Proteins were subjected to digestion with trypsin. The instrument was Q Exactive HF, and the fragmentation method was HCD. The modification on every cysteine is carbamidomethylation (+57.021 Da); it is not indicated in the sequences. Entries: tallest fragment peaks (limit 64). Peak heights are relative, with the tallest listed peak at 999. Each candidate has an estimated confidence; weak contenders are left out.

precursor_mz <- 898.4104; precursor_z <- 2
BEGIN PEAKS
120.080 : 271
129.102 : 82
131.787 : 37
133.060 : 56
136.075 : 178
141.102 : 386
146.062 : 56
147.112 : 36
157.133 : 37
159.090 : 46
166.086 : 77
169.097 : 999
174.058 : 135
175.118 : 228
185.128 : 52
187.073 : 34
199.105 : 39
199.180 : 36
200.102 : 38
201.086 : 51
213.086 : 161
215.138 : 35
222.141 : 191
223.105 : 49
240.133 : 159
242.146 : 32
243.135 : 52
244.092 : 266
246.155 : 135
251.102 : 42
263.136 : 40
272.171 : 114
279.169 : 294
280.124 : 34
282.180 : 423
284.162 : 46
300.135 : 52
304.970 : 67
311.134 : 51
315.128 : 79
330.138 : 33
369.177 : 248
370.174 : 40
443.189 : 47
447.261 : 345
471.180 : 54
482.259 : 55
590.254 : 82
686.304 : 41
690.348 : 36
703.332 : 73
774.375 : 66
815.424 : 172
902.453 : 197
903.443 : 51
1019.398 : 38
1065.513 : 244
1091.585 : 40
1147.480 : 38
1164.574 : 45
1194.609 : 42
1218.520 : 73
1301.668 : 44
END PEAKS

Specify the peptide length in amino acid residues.
16 amino acid residues.

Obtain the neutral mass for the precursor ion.
1794.806 Da; that is (m/z − 1.00728) times 2.

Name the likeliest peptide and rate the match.
1. DQAQFLADEEAMPALF	very strong, 99%

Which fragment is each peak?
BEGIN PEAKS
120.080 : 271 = imm F
129.102 : 82 = unknown
131.787 : 37 = unknown
133.060 : 56 = unknown
136.075 : 178 = unknown
141.102 : 386 = unknown
146.062 : 56 = unknown
147.112 : 36 = unknown
157.133 : 37 = unknown
159.090 : 46 = unknown
166.086 : 77 = y1
169.097 : 999 = unknown
174.058 : 135 = unknown
175.118 : 228 = unknown
185.128 : 52 = unknown
187.073 : 34 = unknown
199.105 : 39 = unknown
199.180 : 36 = unknown
200.102 : 38 = unknown
201.086 : 51 = unknown
213.086 : 161 = unknown
215.138 : 35 = unknown
222.141 : 191 = unknown
223.105 : 49 = unknown
240.133 : 159 = unknown
242.146 : 32 = unknown
243.135 : 52 = unknown
244.092 : 266 = b2
246.155 : 135 = unknown
251.102 : 42 = unknown
263.136 : 40 = unknown
272.171 : 114 = unknown
279.169 : 294 = y2
280.124 : 34 = unknown
282.180 : 423 = int(PAL)
284.162 : 46 = unknown
300.135 : 52 = int(AMP)
304.970 : 67 = unknown
311.134 : 51 = unknown
315.128 : 79 = b3
330.138 : 33 = unknown
369.177 : 248 = unknown
370.174 : 40 = unknown
443.189 : 47 = b4
447.261 : 345 = y4
471.180 : 54 = unknown
482.259 : 55 = unknown
590.254 : 82 = b5
686.304 : 41 = b6-NH3
690.348 : 36 = unknown
703.332 : 73 = b6
774.375 : 66 = b7
815.424 : 172 = unknown
902.453 : 197 = unknown
903.443 : 51 = unknown
1019.398 : 38 = unknown
1065.513 : 244 = unknown
1091.585 : 40 = unknown
1147.480 : 38 = b10
1164.574 : 45 = unknown
1194.609 : 42 = unknown
1218.520 : 73 = b11
1301.668 : 44 = unknown
END PEAKS

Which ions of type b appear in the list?
b2, b3, b4, b5, b6, b7, b10 and b11.

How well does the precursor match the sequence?
With a calculated m/z of 898.4140, the error comes to -4.0 ppm.

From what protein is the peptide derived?
Scm polycomb group protein like 2 (Scml2, B1AVB3), residues 593 to 608.